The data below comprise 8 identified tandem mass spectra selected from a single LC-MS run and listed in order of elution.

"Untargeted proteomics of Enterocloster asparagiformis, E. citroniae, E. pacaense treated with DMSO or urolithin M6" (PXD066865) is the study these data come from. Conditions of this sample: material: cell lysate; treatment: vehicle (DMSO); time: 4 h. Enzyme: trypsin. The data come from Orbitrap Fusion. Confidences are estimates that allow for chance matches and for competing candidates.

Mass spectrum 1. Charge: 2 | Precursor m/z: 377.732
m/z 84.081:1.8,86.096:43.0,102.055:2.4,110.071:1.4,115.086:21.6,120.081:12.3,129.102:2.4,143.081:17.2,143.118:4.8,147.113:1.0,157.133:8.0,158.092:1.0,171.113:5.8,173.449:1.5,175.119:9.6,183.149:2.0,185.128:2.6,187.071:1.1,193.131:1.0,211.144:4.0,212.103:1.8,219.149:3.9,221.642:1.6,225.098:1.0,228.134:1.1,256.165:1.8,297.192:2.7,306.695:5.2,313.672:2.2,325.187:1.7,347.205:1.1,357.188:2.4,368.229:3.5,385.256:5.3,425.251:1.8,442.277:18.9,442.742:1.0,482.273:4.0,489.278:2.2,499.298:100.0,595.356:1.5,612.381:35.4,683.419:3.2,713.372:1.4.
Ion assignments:
y(5) 499.298
imm. L/I 86.096
y(6) 612.381
a(2) 115.086
y(4) 442.277
b(2) 143.081
y(1) 175.119
AL-28 internal 157.133
LG internal 171.113
y(3) 385.256
y(6)^2 306.695
LG-28 internal 143.118
y(5)-17 482.273
PI internal 211.144
y(3)-17 368.229
y(7) 683.419
AL internal 185.128
PI-28 internal 183.149
b(3) 256.165
y(4)-17 425.251
GGP internal 212.103
LGGP internal 325.187
y(4)^2 221.642
y(6)-17 595.356
LGG internal 228.134
y(1)-17 158.092
Peptide matches:
1) AALGGPIR (prob. 99%)
Monoisotopic mass: 753.4497 Da

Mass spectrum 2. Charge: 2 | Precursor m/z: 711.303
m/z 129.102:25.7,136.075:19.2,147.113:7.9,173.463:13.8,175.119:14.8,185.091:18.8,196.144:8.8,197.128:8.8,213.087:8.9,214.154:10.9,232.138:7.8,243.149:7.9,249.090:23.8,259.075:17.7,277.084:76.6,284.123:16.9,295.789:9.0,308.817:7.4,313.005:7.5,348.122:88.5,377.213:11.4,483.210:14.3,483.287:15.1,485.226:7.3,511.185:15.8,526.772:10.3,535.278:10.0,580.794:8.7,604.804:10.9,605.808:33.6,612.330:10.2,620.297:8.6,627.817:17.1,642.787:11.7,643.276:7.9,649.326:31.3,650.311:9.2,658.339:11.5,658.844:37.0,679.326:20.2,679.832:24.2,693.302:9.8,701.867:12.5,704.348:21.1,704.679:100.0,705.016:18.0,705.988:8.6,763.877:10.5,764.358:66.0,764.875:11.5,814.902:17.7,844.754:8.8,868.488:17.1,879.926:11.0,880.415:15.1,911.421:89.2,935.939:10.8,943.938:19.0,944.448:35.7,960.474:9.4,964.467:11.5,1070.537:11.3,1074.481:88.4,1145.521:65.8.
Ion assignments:
y(8) 911.421
b(3) 348.122
y(9) 1074.481
b(2) 277.084
y(7) 764.358
y(10) 1145.521
y(6) 649.326
a(2) 249.090
imm. Y 136.075
b(2)-18 259.075
b(3)-64 284.123
b(4) 511.185
y(1) 175.119
y(3) 377.213
y(5) 535.278
b(2)-64 213.087
Peptide matches:
1) M(ox)EAYFDNSATTR (prob. 99%)
Monoisotopic mass: 1420.5929 Da

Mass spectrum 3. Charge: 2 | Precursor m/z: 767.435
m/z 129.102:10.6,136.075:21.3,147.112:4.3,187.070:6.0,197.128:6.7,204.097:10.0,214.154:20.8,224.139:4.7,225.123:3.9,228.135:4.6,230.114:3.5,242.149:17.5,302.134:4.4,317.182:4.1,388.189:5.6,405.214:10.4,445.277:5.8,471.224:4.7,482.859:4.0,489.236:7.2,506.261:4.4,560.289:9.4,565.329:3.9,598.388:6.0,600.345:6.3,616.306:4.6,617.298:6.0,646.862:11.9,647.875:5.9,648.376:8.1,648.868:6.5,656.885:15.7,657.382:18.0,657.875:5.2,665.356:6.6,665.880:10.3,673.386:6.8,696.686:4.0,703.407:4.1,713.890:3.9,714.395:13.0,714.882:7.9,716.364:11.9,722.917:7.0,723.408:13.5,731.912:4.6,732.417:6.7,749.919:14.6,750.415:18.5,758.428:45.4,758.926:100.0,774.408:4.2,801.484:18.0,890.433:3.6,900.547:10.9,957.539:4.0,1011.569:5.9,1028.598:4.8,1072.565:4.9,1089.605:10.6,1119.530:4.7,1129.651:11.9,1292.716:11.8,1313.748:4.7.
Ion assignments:
parent-17^2 758.926
parent-18^2 758.428
imm. Y 136.075
a(2) 214.154
y(7) 801.484
b(11)-17^2 657.382
b(2) 242.149
b(11)-18^2 656.885
b(12)-17^2 714.395
y(11)^2 646.862
y(10) 1129.651
b(6)-17 716.364
y(11) 1292.716
y(8) 900.547
b(9) 1089.605
b(3) 405.214
b(11)^2 665.880
y(2) 204.097
b(4)-17 489.236
b(12)^2 722.917
y(6) 673.386
b(10)-18^2 600.345
b(5)-17 617.298
y(2)-17 187.070
y(9)-17 1011.569
y(4) 445.277
b(3)-17 388.189
b(9)-17 1072.565
y(9) 1028.598
b(2)-18 224.139
b(11)-17 1313.748
b(5)-18 616.306
QV internal 228.135
b(4) 506.261
y(3) 317.182
y(12)^2 703.407
b(8)-17 957.539
b(2)-17 225.123
y(10)^2 565.329
TQ internal 230.114
Peptide matches:
1) QLYTQVKIDKINA (prob. 99%)
Monoisotopic mass: 1532.8562 Da

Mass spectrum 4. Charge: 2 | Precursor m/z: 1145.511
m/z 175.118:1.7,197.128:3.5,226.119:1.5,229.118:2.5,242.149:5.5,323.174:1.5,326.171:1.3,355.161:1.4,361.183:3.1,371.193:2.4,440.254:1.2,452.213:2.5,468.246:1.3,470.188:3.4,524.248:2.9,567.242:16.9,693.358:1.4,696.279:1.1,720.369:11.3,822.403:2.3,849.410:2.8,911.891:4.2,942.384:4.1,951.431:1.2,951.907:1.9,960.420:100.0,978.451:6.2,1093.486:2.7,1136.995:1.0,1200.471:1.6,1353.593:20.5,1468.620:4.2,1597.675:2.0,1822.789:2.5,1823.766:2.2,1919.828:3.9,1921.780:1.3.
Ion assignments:
y(16)^2 960.420
y(11) 1353.593
PPQED internal 567.242
y(6) 720.369
y(8) 978.451
b(3) 242.149
y(15)^2 911.891
y(12) 1468.620
y(16) 1919.828
PV internal 197.128
PQED internal 470.188
y(3) 361.183
y(4) 524.248
y(7) 849.410
y(9) 1093.486
y(15) 1822.789
VE internal 229.118
EPPQ internal 452.213
b(4) 371.193
b(8) 822.403
y(13) 1597.675
y(16)-17^2 951.907
y(1) 175.118
PPQ internal 323.174
PQ internal 226.119
PQE internal 355.161
b(7) 693.358
b(5) 468.246
VEP internal 326.171
a(5) 440.254
parent-17^2 1136.995
Peptide matches:
1) AAVEPPQEDPYDEEPVYGER (prob. 99%)
Monoisotopic mass: 2289.0073 Da

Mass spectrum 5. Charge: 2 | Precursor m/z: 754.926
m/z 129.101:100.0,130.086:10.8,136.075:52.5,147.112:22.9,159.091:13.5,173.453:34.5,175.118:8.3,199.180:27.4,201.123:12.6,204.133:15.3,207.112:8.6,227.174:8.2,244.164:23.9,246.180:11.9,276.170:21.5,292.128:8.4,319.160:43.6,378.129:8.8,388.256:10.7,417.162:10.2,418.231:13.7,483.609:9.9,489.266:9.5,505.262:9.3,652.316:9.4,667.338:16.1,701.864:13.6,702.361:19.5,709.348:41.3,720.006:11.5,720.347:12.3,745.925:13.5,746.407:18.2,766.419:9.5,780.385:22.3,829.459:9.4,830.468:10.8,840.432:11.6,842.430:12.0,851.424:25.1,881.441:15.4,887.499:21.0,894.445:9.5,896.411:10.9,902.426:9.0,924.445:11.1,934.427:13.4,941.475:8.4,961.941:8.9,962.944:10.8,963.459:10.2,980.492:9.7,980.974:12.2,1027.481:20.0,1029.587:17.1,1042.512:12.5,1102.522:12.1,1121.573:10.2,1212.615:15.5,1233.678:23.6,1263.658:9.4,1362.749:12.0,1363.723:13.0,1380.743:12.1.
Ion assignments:
y(1)-18 129.101
y(12) 1233.678
y(1) 147.112
b(2) 276.170
parent-17^2 746.407
y(10) 1029.587
parent-18^2 745.925
y(13)-17 1363.723
y(13) 1380.743
b(13) 1362.749
y(2) 246.180
y(1)-17 130.086
y(4) 388.256
b(12) 1263.658
Peptide matches:
1) KFGFTVENVVAAVK (prob. 90%)
Monoisotopic mass: 1507.8399 Da

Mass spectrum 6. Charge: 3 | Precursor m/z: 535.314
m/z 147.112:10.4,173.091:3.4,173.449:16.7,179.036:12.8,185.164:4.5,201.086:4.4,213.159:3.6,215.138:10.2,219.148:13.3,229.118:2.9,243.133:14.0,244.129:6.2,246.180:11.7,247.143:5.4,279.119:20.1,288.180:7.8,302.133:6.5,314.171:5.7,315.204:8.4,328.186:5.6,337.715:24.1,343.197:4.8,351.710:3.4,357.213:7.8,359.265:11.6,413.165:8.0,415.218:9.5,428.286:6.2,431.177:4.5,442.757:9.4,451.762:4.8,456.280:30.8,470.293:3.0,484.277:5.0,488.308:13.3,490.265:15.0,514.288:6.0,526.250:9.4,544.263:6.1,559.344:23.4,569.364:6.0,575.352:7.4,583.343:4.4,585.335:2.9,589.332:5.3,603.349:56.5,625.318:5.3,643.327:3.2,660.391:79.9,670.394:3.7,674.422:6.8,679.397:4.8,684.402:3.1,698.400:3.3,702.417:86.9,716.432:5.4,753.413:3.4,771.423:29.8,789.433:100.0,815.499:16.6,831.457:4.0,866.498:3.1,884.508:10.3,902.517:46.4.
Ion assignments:
y(7) 789.433
b(6) 702.417
y(6) 660.391
b(5) 603.349
y(8) 902.517
VKDI internal 456.280
y(7)-18 771.423
y(5) 559.344
b(7) 815.499
b(4) 490.265
IE internal 243.133
a(2) 219.148
y(4) 488.308
y(2) 246.180
y(3) 359.265
y(1) 147.112
y(8)-18 884.508
IE-28 internal 215.138
IETA internal 415.218
y(8)-18^2 442.757
KDI internal 357.213
a(5) 575.352
a(6) 674.422
ETA internal 302.133
KD internal 244.129
b(9)-18^2 514.288
AEL internal 314.171
DIV internal 328.186
b(2) 247.143
y(12)^2 679.397
b(6)-17^2 343.197
y(8)^2 451.762
ETAE internal 431.177
IV-28 internal 185.164
AE internal 201.086
y(12)-18^2 670.394
IV internal 213.159
b(6)^2 351.710
TA internal 173.091
b(6)-18 684.402
y(4)-18 470.293
DI internal 229.118
b(5)-18 585.335
Peptide matches:
1) FVKDIVIETAELVK (prob. 99%)
Monoisotopic mass: 1602.9233 Da

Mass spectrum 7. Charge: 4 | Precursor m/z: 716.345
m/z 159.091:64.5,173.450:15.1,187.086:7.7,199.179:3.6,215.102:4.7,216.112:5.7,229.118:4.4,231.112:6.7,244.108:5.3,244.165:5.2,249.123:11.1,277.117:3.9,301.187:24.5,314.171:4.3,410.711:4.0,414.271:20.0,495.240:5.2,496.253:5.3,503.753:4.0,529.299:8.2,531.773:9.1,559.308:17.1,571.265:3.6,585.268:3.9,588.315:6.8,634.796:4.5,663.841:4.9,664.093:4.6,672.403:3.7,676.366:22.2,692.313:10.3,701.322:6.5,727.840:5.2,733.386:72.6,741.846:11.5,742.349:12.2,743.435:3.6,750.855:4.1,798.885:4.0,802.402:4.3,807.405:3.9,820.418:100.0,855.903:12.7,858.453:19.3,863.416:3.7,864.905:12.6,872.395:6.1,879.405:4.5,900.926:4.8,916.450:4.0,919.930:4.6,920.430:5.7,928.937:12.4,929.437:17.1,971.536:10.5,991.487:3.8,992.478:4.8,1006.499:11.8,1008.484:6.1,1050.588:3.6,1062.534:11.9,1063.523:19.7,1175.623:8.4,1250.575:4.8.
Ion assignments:
y(8) 820.418
y(7) 733.386
imm. W 159.091
y(3) 301.187
y(6) 676.366
y(4) 414.271
y(10) 1063.523
b(17)^2 M+1 929.437
b(15)-18^2 855.903
b(15)^2 864.905
b(17)^2 928.937
b(13)-18^2 M+1 742.349
y(9) 1006.499
b(13)-18^2 741.846
a(2) 249.123
b(12)-18^2 692.313
y(5) 529.299
b(12)^2 701.322
b(17)-17^2 920.430
GW-28 internal 216.112
GW internal 244.108
TEHK internal 496.253
y(2) 244.165
y(9)-17^2 495.240
VD internal 215.102
b(17)-18^2 919.930
b(11)-18^2 634.796
ID internal 229.118
VVD internal 314.171
y(8)-18 802.402
b(13)^2 750.855
y(9)^2 503.753
b(14)-17^2 798.885
y(8)^2 410.711
b(10)-18^2 585.268
b(2) 277.117
Peptide matches:
1) EFSNDTEHKVVDVIDAGWSGFDIGPK (prob. 99%)
Monoisotopic mass: 2861.3508 Da

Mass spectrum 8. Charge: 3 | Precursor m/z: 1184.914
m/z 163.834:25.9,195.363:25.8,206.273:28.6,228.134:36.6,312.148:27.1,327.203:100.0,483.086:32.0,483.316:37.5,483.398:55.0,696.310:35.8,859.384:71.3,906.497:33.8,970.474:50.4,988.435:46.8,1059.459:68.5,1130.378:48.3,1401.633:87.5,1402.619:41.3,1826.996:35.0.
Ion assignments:
b(3) 327.203
y(12) 1401.633
y(7) 859.384
y(9) 1059.459
b(17)^2 970.474
y(8) 988.435
b(2) 228.134
y(6) 696.310
Peptide matches:
1) NLVIQPTHLMNGLEYTDLVNEVAEYSDAFEK (prob. 90%)
Monoisotopic mass: 3551.7130 Da